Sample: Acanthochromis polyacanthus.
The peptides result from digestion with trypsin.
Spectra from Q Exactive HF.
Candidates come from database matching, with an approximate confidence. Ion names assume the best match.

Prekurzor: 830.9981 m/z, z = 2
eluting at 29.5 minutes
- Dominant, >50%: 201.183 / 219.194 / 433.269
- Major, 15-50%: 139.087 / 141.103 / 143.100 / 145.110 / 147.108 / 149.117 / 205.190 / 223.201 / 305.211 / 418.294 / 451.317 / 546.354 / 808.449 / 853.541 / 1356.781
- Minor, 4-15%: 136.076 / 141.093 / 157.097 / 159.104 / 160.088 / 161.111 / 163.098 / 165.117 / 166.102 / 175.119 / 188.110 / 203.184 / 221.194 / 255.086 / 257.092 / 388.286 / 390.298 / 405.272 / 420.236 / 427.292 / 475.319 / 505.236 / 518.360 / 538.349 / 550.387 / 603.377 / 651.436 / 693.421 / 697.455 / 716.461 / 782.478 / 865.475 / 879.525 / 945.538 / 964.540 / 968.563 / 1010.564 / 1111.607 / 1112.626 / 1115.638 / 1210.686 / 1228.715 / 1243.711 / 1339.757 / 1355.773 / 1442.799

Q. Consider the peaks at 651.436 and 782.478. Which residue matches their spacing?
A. The spacing of 131.042 matches methionine (M), whose residue mass is 131.040.

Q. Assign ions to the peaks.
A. 451.317 -> y1 | 538.349 -> y2 | 651.436 -> y3 | 782.478 -> y4 | 945.538 -> y5 | 1243.711 -> y8 | 418.294 -> b1 | 475.319 -> b2 | 603.377 -> b3 | 716.461 -> b4 | 879.525 -> b5 | 1010.564 -> b6 | 1210.686 -> b8 | 390.298 -> a1 | 136.076 -> Y immonium | 305.211 -> intact tag

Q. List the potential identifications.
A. (+304.21)-IGQLYMISK(+304.21)
ID confidence: 99%

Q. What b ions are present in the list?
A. b1, b2, b3, b4, b5, b6 and b8.

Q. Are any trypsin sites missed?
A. There are none.